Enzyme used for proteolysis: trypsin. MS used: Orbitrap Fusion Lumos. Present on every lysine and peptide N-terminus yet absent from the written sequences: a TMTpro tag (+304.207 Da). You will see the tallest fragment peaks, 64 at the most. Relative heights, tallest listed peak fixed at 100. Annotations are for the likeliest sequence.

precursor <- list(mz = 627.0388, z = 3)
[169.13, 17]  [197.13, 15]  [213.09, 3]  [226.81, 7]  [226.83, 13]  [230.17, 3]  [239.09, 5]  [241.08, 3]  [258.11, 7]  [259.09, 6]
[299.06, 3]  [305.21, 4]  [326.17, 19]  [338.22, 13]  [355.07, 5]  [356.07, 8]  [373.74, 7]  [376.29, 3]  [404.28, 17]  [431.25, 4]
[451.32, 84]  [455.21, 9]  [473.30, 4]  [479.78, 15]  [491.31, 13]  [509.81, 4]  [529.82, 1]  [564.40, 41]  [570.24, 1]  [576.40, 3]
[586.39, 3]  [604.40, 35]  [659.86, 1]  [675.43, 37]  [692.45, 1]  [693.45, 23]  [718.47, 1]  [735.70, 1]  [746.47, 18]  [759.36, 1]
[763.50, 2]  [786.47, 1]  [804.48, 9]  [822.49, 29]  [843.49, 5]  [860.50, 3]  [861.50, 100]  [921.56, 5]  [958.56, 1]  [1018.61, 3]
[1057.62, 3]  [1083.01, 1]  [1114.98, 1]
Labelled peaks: 451.32 y1 +K | 564.40 y2 +I | 693.45 y3 +E | 822.49 y4 +E | 921.56 y5 +V | 1018.61 y6 +P | 509.81 y6(2+) | 404.28 b1 +V | 491.31 b2 +S | 604.40 b3 +L | 675.43 b4 +A | 746.47 b5 +A | 861.50 b6 +D | 958.56 b7 +P | 1057.62 b8 +V | 338.22 y3-H2O(2+) | 804.48 y4-H2O | 473.30 b2-H2O | 586.39 b3-H2O | 843.49 b6-H2O | 376.29 a1 | 576.40 a3 | 169.13 internal PV-CO | 197.13 internal PV | 213.09 internal DP | 241.08 internal EE-H2O | 258.11 internal AAD | 259.09 internal EE | 326.17 internal PVE | 455.21 internal PVEE | 305.21 cleaved tag
Suggested sequence: VSLAADPVEEIK [very strong, 99%]
PTMs: only the fixed ones | Elemental formula: C72[13C]14H145N15[15N]4O26 | Calculated monoisotopic mass: 1878.0959 Da | Intensity explained: 86% | Measured neutral mass: 1878.095 Da